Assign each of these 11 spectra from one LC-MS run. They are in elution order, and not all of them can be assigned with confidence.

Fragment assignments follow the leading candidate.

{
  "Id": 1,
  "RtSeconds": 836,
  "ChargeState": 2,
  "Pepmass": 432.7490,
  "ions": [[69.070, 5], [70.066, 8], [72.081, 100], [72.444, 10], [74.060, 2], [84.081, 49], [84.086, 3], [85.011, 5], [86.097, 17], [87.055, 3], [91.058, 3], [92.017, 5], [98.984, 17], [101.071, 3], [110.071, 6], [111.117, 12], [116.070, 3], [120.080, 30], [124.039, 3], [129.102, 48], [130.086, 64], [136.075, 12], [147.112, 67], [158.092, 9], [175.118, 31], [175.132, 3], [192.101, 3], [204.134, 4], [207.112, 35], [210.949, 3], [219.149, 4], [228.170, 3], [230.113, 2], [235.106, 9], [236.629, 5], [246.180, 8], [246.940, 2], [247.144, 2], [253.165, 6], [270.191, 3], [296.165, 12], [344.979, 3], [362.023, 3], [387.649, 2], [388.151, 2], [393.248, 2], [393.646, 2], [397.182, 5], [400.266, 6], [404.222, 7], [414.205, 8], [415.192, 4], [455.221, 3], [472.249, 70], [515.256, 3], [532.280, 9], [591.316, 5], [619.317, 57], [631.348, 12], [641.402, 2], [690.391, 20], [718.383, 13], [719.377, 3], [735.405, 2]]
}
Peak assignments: 147.112 is y1 +K | 246.180 is y2 +V | 393.248 is y3 +F | 270.191 is b2 +IR | 472.249 is b4 +SD | 236.629 is b4²⁺ | 619.317 is b5 +F | 718.383 is b6 +V | 129.102 is y1-H2O | 130.086 is y1-NH3 | 228.170 is y2-H2O | 253.165 is b2-NH3 | 455.221 is b4-NH3 | 690.391 is a6 | 219.149 is internal-FV-CO | 247.144 is internal-FV | 72.081 is imm V | 84.081 is imm K-NH3 | 86.097 is imm L/I | 120.080 is imm F
Suggested sequence: IRSDFVK - highly likely, 90%
Elemental formula: C39H65N11O11
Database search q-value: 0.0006

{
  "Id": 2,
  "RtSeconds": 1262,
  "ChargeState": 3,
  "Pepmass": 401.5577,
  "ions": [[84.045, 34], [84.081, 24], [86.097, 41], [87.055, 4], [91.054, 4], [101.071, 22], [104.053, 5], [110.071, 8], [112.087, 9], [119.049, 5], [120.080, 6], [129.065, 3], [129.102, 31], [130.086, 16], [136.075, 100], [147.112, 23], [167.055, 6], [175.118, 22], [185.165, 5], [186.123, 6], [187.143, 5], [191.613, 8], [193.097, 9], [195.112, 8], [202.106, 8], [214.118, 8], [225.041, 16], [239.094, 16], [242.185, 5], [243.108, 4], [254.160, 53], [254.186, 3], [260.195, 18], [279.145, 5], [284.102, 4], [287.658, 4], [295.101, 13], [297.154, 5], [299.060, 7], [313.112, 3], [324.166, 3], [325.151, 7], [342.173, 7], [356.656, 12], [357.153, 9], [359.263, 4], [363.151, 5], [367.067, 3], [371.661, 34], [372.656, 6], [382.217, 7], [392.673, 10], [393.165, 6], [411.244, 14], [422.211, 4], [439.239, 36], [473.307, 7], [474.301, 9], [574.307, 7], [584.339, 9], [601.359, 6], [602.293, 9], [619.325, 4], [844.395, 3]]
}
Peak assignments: 147.112 is y1 +K | 260.195 is y2 +L | 359.263 is y3 +V | 473.307 is y4 +N | 601.359 is y5 +Q | 254.160 is b2 +RP | 382.217 is b3 +Q | 191.613 is b3²⁺ | 439.239 is b4 +G | 602.293 is b5 +Y | 844.395 is b7 +QN | 129.102 is y1-H2O | 130.086 is y1-NH3 | 242.185 is y2-H2O | 584.339 is y5-NH3 | 422.211 is b4-NH3 | 411.244 is a4 | 574.307 is a5 | 186.123 is internal-NV-CO | 214.118 is internal-NV | 243.108 is internal-QN | 342.173 is internal-QNV | 84.045 is imm Q-NH3 | 84.081 is imm K-NH3 | 86.097 is imm L/I | 87.055 is imm N | 101.071 is imm Q | 112.087 is imm R-NH3 | 136.075 is imm Y
Suggested sequence: RPQGYQNVLK - almost certain, 99%
Elemental formula: C53H87N17O15
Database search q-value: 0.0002

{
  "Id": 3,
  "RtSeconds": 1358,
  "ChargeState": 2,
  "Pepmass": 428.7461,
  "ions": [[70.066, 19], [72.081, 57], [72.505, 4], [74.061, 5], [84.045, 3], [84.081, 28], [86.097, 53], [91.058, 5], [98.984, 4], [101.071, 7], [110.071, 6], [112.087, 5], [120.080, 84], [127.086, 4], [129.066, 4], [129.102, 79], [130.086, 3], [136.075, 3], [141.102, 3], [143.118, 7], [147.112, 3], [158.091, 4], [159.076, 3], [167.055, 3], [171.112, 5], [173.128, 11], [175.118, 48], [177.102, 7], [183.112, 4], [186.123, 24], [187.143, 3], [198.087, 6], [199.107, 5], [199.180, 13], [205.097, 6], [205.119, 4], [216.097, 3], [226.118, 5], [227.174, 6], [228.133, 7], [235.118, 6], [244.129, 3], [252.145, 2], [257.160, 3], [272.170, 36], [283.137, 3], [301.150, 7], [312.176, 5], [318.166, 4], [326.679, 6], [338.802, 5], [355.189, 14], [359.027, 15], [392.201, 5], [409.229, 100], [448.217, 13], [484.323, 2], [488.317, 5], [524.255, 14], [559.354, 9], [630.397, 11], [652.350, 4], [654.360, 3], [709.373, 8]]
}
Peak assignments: 175.118 is y1 +R | 272.170 is y2 +P | 227.174 is b2 +II | 158.091 is y1-NH3 | 199.180 is a2 | 226.118 is internal-VSG-H2O | 244.129 is internal-VSG | 70.066 is imm P | 72.081 is imm V | 86.097 is imm L/I | 112.087 is imm R-NH3
Suggested sequence: IIVSGDPR - more likely than not, 75%
Probably co-isolated: GAVAATIVR, 2+, precursor 429.26. Ions: 129.066 is b2 | 228.133 is b3 | 488.317 is y4 | 559.354 is y5 | 630.397 is y6

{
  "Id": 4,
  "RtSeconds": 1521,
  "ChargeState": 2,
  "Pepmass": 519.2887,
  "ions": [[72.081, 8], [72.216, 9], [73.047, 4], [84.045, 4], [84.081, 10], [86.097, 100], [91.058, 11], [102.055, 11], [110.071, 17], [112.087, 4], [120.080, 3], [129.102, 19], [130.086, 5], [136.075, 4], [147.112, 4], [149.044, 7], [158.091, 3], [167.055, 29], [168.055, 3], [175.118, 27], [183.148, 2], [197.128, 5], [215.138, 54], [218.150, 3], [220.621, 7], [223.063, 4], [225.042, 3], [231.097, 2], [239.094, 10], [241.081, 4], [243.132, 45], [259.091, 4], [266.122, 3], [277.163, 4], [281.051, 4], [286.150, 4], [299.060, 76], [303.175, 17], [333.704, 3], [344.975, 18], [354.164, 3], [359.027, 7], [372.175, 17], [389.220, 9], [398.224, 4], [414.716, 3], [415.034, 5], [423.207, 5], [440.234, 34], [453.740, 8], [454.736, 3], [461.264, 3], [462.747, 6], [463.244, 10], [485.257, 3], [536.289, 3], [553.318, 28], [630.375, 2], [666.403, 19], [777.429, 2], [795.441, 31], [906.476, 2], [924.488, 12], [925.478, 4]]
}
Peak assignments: 175.118 is y1 +R | 303.175 is y2 +Q | 440.234 is y3 +H | 553.318 is y4 +L | 277.163 is y4²⁺ | 666.403 is y5 +L | 333.704 is y5²⁺ | 795.441 is y6 +E | 398.224 is y6²⁺ | 924.488 is y7 +E | 462.747 is y7²⁺ | 243.132 is b2 +LE | 372.175 is b3 +E | 485.257 is b4 +L | 158.091 is y1-NH3 | 286.150 is y2-NH3 | 423.207 is y3-NH3 | 536.289 is y4-NH3 | 777.429 is y6-H2O | 389.220 is y6-H2O²⁺ | 906.476 is y7-H2O | 453.740 is y7-H2O²⁺ | 354.164 is b3-H2O | 215.138 is a2 | 231.097 is internal-EE-CO | 241.081 is internal-EE-H2O | 259.091 is internal-EE | 266.122 is internal-HQ | 84.045 is imm E-H2O | 86.097 is imm L/I | 102.055 is imm E | 110.071 is imm H | 112.087 is imm R-NH3
Suggested sequence: LEELLHQR - almost certain, 99%
Elemental formula: C45H76N14O14
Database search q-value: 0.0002

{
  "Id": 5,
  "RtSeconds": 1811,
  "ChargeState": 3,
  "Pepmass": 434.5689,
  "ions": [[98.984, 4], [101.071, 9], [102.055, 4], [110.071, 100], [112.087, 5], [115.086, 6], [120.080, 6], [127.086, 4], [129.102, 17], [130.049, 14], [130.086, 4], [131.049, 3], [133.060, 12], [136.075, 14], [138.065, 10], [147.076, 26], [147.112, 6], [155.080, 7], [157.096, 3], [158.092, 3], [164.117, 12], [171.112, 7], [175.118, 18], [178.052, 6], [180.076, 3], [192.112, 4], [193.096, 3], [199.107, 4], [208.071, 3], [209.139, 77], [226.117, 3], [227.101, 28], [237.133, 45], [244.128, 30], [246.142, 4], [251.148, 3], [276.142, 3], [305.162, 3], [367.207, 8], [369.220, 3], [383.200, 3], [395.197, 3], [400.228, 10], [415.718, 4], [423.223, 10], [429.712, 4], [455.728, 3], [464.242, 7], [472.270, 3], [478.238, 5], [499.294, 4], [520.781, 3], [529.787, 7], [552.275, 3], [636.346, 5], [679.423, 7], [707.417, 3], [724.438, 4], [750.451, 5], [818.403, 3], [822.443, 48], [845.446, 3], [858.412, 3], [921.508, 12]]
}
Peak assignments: 147.076 is y1 +Q | 244.128 is y2 +P | 822.443 is y7 | 237.133 is b2 +HV | 367.207 is b7²⁺ | 472.270 is b9²⁺ +PL | 529.787 is b10²⁺ +D | 130.049 is y1-NH3 | 226.117 is y2-H2O | 227.101 is y2-NH3 | 520.781 is b10-H2O²⁺ | 209.139 is a2 | 129.102 is internal-VG-CO | 157.096 is internal-VG | 400.228 is internal-SVGR | 423.223 is internal-PPLD | 101.071 is imm Q | 110.071 is imm H | 112.087 is imm R-NH3
Suggested sequence: HVSVGRPPLDPQ - almost certain, 99%
Elemental formula: C57H92N18O17
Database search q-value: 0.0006

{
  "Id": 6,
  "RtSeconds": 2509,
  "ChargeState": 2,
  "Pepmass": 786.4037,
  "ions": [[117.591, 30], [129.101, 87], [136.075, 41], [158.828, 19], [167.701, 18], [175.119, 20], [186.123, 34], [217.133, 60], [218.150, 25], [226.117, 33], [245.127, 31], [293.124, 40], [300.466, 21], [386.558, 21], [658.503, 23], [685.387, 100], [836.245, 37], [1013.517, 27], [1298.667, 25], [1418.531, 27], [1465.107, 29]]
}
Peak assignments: 218.150 is y2 +AK | 685.387 is y6 | 1013.517 is y10 | 186.123 is b2 +GK | 129.101 is y1-H2O
Suggested sequence: GKPFEDGGVPQIEAK - highly likely, 90%
Elemental formula: C70H110N18O23
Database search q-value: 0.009

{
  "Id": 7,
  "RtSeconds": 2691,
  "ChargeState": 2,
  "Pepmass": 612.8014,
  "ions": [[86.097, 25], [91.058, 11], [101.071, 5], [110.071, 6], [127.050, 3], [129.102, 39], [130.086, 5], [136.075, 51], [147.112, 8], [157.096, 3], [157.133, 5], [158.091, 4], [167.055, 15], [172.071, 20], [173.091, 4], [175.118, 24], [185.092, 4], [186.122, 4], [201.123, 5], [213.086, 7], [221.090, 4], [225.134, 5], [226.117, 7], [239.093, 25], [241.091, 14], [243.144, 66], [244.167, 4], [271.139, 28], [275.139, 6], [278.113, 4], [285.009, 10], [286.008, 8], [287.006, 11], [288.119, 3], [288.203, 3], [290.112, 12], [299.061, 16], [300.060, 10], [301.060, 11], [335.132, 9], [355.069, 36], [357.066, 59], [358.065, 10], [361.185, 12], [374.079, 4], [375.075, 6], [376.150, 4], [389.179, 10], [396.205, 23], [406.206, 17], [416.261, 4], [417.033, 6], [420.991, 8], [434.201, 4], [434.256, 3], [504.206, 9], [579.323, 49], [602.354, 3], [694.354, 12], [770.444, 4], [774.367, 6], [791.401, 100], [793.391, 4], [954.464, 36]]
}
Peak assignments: 175.118 is y1 +R | 288.203 is y2 +I | 416.261 is y3 +Q | 579.323 is y4 +Y | 694.354 is y5 +D | 791.401 is y6 +P | 396.205 is y6²⁺ | 954.464 is y7 +Y | 172.071 is b3 +GGG | 271.139 is b4 +V | 434.201 is b5 +Y | 158.091 is y1-NH3 | 774.367 is y6-NH3 | 243.144 is a4 | 406.206 is a5 | 129.102 is internal-GV-CO | 157.096 is internal-GV | 185.092 is internal-PD-CO | 213.086 is internal-PD | 376.150 is internal-YPD | 504.206 is internal-PDYQ | 86.097 is imm L/I | 101.071 is imm Q | 136.075 is imm Y
Suggested sequence: GGGVYPDYQIR - almost certain, 99%
Elemental formula: C55H81N15O17
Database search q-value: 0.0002

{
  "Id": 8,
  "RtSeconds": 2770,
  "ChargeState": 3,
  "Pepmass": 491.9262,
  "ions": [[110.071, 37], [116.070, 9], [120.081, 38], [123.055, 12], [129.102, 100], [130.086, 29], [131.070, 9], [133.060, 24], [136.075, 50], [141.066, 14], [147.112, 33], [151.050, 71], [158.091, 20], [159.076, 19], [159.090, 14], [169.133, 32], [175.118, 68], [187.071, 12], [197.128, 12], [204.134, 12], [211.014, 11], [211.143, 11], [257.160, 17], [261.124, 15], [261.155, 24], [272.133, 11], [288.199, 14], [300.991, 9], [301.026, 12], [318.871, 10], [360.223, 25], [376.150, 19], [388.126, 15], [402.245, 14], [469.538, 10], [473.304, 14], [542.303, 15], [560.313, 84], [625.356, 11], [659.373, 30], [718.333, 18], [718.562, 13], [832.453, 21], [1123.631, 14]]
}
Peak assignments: 175.118 is y1 +R | 402.245 is y3 +QV | 560.313 is y5 +GT | 659.373 is y6 +V | 211.143 is b2 +LP | 718.333 is b7 | 158.091 is y1-NH3 | 257.160 is y2-NH3 | 542.303 is y5-H2O | 376.150 is internal-PYD | 136.075 is imm Y
Suggested sequence: LPYDGTAPVGTQVR - highly likely, 90%
Elemental formula: C65H104N18O21
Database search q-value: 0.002

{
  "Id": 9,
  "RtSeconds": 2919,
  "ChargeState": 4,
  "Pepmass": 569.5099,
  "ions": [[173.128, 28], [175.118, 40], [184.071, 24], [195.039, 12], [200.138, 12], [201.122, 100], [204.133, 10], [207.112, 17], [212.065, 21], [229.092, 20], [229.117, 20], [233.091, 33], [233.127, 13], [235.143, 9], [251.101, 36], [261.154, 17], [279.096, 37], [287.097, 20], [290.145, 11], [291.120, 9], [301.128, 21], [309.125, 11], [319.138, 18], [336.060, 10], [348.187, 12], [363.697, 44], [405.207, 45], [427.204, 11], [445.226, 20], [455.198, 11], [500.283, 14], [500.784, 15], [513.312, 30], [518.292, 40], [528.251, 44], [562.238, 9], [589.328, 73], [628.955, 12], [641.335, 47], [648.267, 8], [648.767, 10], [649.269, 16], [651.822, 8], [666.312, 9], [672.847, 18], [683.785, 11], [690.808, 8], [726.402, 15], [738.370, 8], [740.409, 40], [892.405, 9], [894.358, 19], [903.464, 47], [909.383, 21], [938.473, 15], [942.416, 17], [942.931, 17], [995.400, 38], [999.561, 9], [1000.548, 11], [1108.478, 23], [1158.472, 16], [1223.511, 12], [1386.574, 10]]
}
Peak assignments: 204.133 is y2 +GK | 261.154 is y3 +G | 348.187 is y4 +S | 405.207 is y5 +G | 518.292 is y6 +I | 589.328 is y7 +A | 363.697 is y8²⁺ +H | 445.226 is y9²⁺ +Y | 942.416 is y18²⁺ | 666.312 is y19³⁺ +I | 279.096 is b2 +YD | 1386.574 is b12 | 500.283 is y6-H2O | 251.101 is a2
Suggested sequence: YDITGGRYEESDYHAIGSGGK - almost certain, 99%
Elemental formula: C98H143N27O36
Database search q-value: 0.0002

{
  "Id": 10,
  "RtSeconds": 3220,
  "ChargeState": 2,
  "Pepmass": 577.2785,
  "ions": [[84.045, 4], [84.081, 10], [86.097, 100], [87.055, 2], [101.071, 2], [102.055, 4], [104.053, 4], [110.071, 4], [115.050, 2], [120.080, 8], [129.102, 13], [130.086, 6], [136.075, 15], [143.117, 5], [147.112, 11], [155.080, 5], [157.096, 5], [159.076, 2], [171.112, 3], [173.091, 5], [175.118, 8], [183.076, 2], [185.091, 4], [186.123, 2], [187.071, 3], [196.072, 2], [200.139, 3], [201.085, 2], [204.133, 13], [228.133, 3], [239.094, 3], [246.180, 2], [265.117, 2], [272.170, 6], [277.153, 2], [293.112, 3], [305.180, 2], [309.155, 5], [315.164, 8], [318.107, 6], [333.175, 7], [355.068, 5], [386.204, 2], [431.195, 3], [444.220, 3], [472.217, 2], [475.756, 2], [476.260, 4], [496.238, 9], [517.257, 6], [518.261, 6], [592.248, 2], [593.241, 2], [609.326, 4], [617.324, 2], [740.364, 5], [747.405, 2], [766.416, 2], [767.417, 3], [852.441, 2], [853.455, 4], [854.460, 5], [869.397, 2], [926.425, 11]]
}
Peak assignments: 147.112 is y1 +K | 204.133 is y2 +G | 333.175 is y3 +E | 496.238 is y4 +Y | 609.326 is y5 +L | 740.364 is y6 +M | 869.397 is y7 +E | 926.425 is y8 +G | 115.050 is b2 +GG | 228.133 is b3 +I | 129.102 is y1-H2O | 130.086 is y1-NH3 | 186.123 is y2-H2O | 315.164 is y3-H2O | 87.055 is a2 | 200.139 is a3 | 143.117 is internal-GI-CO | 159.076 is internal-GE-CO | 171.112 is internal-GI | 187.071 is internal-GE | 265.117 is internal-YE-CO | 277.153 is internal-LY | 293.112 is internal-YE | 431.195 is internal-IGEM | 84.045 is imm E-H2O | 84.081 is imm K-NH3 | 86.097 is imm L/I | 102.055 is imm E | 104.053 is imm M | 136.075 is imm Y
Suggested sequence: GGIGEMLYEGK - almost certain, 99%
Elemental formula: C50H80N12O17S
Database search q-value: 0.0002

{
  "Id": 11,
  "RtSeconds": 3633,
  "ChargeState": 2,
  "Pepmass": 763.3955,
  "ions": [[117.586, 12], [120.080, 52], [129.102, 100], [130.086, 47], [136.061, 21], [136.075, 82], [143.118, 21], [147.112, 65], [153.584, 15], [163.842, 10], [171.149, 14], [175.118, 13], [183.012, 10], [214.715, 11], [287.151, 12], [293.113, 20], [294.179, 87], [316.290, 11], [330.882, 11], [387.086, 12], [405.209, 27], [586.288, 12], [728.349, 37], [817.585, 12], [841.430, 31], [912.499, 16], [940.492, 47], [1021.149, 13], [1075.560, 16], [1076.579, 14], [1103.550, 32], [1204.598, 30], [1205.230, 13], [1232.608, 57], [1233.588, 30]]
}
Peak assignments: 147.112 is y1 +K | 294.179 is y2 +F | 586.288 is y4 +YE | 728.349 is b6 | 841.430 is b7 +L | 940.492 is b8 +V | 1103.550 is b9 +Y | 1232.608 is b10 +E | 129.102 is y1-H2O | 130.086 is y1-NH3 | 405.209 is y3-H2O | 293.113 is internal-YE | 120.080 is imm F | 136.075 is imm Y
Suggested sequence: VLDREDLVYEFK - highly likely, 90%
Elemental formula: C70H108N16O22
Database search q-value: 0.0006

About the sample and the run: The biological source of the sample is Nitrospira moscoviensis. Proteins were digested with trypsin. Instrument | Q Exactive.